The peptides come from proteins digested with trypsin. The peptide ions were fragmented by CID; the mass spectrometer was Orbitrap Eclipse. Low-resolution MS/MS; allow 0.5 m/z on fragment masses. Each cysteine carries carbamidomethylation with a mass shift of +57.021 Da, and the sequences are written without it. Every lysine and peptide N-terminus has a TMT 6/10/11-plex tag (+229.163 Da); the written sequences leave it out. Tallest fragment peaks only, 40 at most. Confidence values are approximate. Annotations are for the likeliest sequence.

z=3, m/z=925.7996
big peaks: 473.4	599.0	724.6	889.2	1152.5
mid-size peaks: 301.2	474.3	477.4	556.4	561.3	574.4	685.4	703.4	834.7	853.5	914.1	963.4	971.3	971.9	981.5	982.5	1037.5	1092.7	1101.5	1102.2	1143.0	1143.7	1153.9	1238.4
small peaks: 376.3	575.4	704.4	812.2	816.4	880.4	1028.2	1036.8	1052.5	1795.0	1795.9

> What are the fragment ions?
376.3 is y1 +K | 473.4 is y2 +P | 574.4 is y3 +T | 703.4 is y4 +E | 981.5 is y6 +FM | 1052.5 is y7 +A | 1238.4 is y21++ | 301.2 is b1 +A | 556.4 is b4 +PGT | 724.6 is b6 +PA | 812.2 is b14++ | 1795.0 is b16 +TA | 971.9 is b17++ +F | 1152.5 is b20++ +MET | 685.4 is y4-H2O | 816.4 is y5-H2O | 853.5 is b15-H2O++ | 889.2 is b16-H2O++ | 1028.2 is b18-H2O++ | 1092.7 is b19-H2O++ | 1143.0 is b20-H2O++ | 963.4 is y6-H2O or b17-NH3++ | 474.3 is y2 isotope | 575.4 is y3 isotope | 704.4 is y4 isotope | 982.5 is y6 isotope | 1795.9 is b16 isotope

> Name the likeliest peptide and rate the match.
APGTPAPVQEENDSTAFMETPK (high)

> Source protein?
Proliferation marker protein Ki-67 (Mki67, E9PVX6), residues 1156 to 1177.

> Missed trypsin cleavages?
None present.

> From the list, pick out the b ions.
b1, b4, b6, b14, b16, b17 and b20.

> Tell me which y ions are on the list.
y1, y2, y3, y4, y6, y7 and y21.